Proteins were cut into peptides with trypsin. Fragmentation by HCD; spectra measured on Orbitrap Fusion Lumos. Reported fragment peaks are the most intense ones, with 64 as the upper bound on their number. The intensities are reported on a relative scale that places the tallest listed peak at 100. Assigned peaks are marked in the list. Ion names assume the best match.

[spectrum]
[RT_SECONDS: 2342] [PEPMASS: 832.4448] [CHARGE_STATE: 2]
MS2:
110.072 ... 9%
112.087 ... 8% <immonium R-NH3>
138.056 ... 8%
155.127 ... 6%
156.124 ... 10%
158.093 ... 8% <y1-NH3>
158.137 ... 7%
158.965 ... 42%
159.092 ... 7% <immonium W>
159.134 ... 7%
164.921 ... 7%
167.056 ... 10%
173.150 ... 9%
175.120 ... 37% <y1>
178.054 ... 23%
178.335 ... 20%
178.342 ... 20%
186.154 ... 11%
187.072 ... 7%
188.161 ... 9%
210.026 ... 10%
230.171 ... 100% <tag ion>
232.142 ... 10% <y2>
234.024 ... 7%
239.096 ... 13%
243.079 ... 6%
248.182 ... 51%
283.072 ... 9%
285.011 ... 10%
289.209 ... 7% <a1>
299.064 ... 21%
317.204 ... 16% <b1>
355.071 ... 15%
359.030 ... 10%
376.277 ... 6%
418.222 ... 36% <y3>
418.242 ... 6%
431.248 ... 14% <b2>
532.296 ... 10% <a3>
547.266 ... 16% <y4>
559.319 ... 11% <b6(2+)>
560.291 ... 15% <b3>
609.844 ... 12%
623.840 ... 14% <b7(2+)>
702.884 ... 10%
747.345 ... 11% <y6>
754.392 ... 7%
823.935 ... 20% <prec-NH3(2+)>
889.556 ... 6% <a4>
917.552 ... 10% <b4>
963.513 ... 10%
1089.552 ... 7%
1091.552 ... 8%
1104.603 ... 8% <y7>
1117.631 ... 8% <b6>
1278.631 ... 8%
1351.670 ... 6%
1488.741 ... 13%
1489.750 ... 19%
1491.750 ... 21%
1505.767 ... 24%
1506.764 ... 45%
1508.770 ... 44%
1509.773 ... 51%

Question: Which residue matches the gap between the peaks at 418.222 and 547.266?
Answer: Peak-to-peak difference 129.044; matches glutamate (E), residue mass 129.043.

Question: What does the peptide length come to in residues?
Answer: 10 residues in total.

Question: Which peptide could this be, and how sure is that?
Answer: (tmt)-SNEK(tmt)AEEWGR
Confidence: very high, 99%

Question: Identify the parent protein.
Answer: Serum amyloid A-4 protein (SAA4, P35542, Homo sapiens), residues 104 to 113.

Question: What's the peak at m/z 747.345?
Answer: The peak at m/z 747.345 is assigned to y6, which represents the last 6 residues (AEEWGR), charge 1+.

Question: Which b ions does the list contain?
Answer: b1, b2, b3, b4, b6 and b7.

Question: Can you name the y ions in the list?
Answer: y1, y2, y3, y4, y6 and y7.